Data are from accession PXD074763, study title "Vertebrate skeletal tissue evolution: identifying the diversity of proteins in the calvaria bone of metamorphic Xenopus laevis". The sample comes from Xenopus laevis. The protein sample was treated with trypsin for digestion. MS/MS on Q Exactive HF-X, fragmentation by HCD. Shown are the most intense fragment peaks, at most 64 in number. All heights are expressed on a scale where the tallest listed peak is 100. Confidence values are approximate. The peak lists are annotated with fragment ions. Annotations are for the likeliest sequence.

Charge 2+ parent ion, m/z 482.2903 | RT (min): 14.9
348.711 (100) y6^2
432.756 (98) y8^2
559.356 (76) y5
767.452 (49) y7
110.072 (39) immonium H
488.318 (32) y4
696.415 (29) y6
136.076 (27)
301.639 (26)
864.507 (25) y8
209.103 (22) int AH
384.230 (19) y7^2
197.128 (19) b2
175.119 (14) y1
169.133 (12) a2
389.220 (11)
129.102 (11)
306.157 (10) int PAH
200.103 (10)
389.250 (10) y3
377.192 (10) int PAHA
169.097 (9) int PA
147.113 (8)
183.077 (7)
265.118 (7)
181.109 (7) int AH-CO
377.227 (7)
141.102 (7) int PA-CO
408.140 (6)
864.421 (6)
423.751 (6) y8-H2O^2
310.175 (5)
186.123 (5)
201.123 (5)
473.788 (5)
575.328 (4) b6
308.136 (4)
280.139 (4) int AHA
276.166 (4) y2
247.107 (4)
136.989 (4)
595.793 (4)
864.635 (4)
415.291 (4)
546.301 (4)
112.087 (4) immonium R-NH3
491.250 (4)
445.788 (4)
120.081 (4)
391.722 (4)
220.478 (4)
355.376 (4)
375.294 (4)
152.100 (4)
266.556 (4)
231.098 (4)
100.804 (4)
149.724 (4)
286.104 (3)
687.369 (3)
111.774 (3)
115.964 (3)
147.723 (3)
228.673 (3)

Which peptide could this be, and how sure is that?
VPAHAVLTR
How sure: almost certain, 99%